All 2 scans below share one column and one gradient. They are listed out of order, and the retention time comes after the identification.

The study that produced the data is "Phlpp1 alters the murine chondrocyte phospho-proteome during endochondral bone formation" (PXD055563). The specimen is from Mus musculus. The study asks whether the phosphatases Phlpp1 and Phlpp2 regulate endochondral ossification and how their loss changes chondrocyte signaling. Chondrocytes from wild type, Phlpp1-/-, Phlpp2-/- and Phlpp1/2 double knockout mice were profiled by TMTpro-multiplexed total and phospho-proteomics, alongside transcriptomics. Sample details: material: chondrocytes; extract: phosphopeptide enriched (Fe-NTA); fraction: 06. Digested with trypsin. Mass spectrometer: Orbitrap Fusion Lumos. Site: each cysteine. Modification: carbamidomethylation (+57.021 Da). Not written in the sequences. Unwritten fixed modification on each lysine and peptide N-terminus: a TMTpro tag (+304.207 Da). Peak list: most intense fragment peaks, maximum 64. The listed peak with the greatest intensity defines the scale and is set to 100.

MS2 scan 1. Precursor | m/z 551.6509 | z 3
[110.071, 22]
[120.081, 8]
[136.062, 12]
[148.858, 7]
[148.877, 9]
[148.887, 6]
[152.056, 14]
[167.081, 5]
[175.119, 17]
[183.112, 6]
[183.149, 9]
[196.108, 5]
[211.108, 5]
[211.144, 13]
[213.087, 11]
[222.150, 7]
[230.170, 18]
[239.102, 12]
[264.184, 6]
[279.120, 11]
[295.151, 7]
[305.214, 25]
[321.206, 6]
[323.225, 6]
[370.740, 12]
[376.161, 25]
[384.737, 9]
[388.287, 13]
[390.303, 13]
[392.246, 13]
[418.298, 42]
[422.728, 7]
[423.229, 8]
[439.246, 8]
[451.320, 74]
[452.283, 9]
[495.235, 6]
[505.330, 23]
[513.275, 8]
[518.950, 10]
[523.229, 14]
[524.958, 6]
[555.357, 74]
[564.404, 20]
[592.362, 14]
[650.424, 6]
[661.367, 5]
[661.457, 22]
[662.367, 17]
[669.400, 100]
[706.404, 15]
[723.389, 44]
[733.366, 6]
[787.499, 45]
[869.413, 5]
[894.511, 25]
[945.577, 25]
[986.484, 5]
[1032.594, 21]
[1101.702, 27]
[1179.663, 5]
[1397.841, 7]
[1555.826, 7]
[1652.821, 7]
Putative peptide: IHNVGS(ph)PLK
Chance of being right: 0.99
Assigned peaks: 669.400 b(3); 451.320 y(1); 555.357 b(2); 787.499 y(5)-H3PO4; 418.298 b(1); 305.214 cleaved tag; 894.511 b(6)-H3PO4; 661.457 y(3); 110.071 imm H; 564.404 y(2); 390.303 a(1); 211.144 int PL; 183.149 int PL-CO; 384.737 b(4) 2+
Recorded at 66.8 min

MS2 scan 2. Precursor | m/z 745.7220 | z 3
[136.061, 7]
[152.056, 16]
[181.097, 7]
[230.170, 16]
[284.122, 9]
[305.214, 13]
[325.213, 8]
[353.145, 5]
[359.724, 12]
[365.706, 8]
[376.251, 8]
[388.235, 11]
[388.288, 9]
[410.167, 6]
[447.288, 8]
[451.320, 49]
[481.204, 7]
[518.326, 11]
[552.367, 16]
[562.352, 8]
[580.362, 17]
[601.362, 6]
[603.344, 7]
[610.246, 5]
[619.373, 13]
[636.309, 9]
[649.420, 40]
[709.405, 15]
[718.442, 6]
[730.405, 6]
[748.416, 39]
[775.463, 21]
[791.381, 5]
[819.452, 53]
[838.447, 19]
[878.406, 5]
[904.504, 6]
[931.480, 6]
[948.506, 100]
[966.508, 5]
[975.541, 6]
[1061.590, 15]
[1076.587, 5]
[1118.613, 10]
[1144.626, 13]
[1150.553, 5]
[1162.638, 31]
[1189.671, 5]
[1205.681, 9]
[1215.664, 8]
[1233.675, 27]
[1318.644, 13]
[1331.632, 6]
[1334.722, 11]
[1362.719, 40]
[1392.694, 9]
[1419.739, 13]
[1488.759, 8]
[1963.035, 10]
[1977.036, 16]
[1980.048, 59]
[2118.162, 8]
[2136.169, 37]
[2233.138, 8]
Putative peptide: RSPSTDITAEGS(ph)PTK
Chance of being right: 0.99
Assigned peaks: 948.506 b(6); 451.320 y(1); 649.420 y(3); 1362.719 b(10); 1162.638 b(8); 1233.675 b(9); 775.463 y(5)-H3PO4; 552.367 y(2); 1061.590 b(7); 1144.626 b(8)-H2O; 305.214 cleaved tag; 1419.739 b(11); 359.724 y(4)-H3PO4 2+; 388.235 y(5)-H3PO4 2+; 1334.722 a(10); 1205.681 a(9); 325.213 y(3) 2+; 1488.759 b(12)-H3PO4; 1215.664 b(9)-H2O; 718.442 y(4)-H3PO4; 975.541 y(7)-H3PO4; 931.480 b(6)-NH3; 904.504 y(6)-H3PO4; 1189.671 y(9)-H3PO4; 1076.587 y(8)-H3PO4
Recorded at 52.2 min